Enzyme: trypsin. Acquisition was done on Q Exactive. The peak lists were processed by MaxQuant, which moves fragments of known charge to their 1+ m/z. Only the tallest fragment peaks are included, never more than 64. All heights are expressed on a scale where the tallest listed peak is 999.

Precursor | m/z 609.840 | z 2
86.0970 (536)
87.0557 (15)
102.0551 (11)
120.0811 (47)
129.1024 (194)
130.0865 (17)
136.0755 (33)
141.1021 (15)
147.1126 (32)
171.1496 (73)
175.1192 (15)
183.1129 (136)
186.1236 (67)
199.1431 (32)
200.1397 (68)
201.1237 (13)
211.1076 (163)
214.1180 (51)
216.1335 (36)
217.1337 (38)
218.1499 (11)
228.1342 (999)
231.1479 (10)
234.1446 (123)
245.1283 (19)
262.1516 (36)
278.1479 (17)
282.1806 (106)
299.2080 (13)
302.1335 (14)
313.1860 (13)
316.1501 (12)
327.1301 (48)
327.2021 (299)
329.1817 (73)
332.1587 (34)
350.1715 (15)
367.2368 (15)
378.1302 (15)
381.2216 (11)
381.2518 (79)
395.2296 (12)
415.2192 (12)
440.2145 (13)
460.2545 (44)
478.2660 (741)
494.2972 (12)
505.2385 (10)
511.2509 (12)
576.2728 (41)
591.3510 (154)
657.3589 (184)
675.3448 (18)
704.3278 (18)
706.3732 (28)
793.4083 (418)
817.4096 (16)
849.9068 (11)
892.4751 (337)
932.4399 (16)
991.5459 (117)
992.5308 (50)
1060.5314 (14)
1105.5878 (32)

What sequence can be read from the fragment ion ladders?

The 2+ precursor at m/z 609.840 corresponds to a neutral mass of 1217.665 Da.

Reading the y ions from the C-terminus, with water plus a proton (19.018) as the start:
y1 147.1126: +128.0948 = K
y2 234.1446: +87.0320 = S
y4 478.2660: +244.1214 = possibly F + P, or L/I + M
y5 591.3510: +113.0850 = L/I
y6 706.3732: +115.0222 = D
y7 793.4083: +87.0351 = S
y8 892.4751: +99.0668 = V
y9 991.5459: +99.0708 = V
y10 1105.5878: +114.0419 = N
Last y -> MH+ (whole peptide): 113.08 = L/I

b series | from N-terminus | start H+ (1.007):
b2 228.1342: +227.1269 = possibly A + R, or L/I + N, or Q + V
b3 327.2021: +99.0679 = V

Result: LNVVSDL[244.1214]SK, incomplete where a mass is shown. Mass does not tell L from I, so L stands for either.

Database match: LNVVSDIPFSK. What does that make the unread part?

- PF: calculated 244.121, observed 244.1214
Whole peptide: calculated 1217.666 Da, measured 1217.665.

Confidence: very high
Fragment ions: 228.1342 b2, 478.2660 y4, 86.0970 imm. L/I, 793.4083 y7, 892.4751 y8, 327.2021 b3, 129.1024 y1-H2O, 211.1076 b2-NH3, 591.3510 y5, 234.1446 y2, 991.5459 y9, 171.1496 int(VV-CO), 200.1397 a2, 186.1236 int(NV-CO), 214.1180 int(NV), 120.0811 imm. F, 460.2545 y4-H2O, 217.1337 int(PF-CO), 216.1335 y2-H2O, 332.1587 int(PFS), 147.1126 y1, 199.1431 int(VV), 1105.5878 y10, 706.3732 y6, 245.1283 int(PF), 130.0865 y1-NH3, 87.0557 imm. N, 302.1335 int(VSD), 299.2080 a3, 313.1860 int(NVV), 415.2192 int(VSDI), 316.1501 int(SDI)